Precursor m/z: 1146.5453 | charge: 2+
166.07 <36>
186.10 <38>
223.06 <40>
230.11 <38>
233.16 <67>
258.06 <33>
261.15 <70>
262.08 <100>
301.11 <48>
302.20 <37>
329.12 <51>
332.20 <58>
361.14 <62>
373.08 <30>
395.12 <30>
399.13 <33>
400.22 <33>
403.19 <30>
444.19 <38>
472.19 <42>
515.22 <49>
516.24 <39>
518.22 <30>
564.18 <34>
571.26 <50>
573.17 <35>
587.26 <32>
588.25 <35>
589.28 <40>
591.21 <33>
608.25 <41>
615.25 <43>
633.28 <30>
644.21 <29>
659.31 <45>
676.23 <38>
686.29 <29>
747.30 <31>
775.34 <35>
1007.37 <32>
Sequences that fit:
1. FLAADDAASYITAQVFNVDGGF (confidence 90%)
Formula: C105H150N24O34; Calculated monoisotopic mass: 2291.0746 Da; Precursor mass error: +0.6 ppm; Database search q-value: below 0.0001; Protein match: 3-oxoacyl-[acyl-carrier-protein] reductase (Tery_3438, Q10YZ3); Protein positions: 231-252; Precursor neutral mass: 2291.076 Da; Order not shown by the fragments: F1-L2, S9-F16, N17-V18, D19-G20
Peak assignments:
y1 166.07
y2 223.06
y4 395.12
y6 608.25
b2 261.15
b3 332.20
b4 403.19
b5 518.22
b6 633.28
b8 775.34
y3-H2O 262.08
b6-H2O 615.25
b7-H2O 686.29
a2 233.16

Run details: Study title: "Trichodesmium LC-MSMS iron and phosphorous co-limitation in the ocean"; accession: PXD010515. Material from Trichodesmium erythraeum IMS101 was analysed. Sample conditions: strain: IMS101. Protein digestion was performed with trypsin. Recorded on Orbitrap Fusion. MS2 resolution: low (0.5 m/z tolerance).